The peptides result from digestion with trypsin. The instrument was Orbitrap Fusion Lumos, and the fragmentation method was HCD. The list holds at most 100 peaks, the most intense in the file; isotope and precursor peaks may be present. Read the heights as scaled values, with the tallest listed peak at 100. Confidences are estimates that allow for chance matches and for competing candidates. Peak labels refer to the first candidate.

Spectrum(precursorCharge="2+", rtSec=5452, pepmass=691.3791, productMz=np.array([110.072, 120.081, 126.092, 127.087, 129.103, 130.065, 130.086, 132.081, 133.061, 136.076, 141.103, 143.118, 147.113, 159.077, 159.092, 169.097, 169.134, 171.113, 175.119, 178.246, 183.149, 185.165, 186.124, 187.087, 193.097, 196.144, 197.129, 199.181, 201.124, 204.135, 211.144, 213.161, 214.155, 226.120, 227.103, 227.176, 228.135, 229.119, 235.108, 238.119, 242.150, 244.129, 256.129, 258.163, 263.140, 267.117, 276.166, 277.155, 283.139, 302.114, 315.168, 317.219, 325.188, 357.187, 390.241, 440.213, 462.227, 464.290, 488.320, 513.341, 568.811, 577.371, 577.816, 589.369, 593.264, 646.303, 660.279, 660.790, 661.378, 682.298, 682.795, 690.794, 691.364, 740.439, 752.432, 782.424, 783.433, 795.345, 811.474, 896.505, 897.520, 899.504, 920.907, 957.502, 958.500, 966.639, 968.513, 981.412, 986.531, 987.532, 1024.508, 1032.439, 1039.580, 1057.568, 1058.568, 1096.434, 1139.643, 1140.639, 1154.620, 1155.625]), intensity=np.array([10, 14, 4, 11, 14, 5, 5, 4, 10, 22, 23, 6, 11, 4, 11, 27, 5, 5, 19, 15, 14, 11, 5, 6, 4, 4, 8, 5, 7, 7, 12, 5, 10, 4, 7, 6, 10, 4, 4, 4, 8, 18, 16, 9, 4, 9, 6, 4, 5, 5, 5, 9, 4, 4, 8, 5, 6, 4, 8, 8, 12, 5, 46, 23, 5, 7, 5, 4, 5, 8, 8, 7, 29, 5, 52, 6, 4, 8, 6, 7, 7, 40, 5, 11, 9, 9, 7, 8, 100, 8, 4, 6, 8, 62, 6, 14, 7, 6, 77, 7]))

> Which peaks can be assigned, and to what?
175.119 (y1) | 276.166 (y2) | 488.320 (y4) | 589.369 (y5) | 752.432 (y6) | 899.504 (y7) | 986.531 (y8) | 1057.568 (y9) | 1154.620 (y10) | 577.816 (y10++) | 228.135 (b3) | 325.188 (b4) | 968.513 (y8-H2O) | 568.811 (y10-H2O++) | 141.103 (int PA-CO) | 143.118 (int GL-CO) | 159.077 (int AS) | 169.097 (int PA) | 171.113 (int GL) | 183.149 (int LP-CO) | 185.165 (int LV-CO) | 201.124 (int VT) | 211.144 (int LP) | 213.161 (int LV) | 235.108 (int SF) | 238.119 (int PAS-H2O) | 256.129 (int PAS) | 120.081 (imm. F) | 136.076 (imm. Y) | 987.532 (y8 M+1) | 1058.568 (y9 M+1) | 1155.625 (y10 M+1)

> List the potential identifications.
#1 GGLPASFYTLVTR: 0.99

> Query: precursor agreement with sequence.
Error +2.5 ppm vs. calculated m/z 691.3774.

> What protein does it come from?
DNA 3'-5' helicase (Moth_1918, Q2RH71), residues 516 to 528 (not unique: other genes encoding it, 1).

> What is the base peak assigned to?
That peak, m/z 986.531, is y8: the last 8 residues (SFYTLVTR), charge 1+.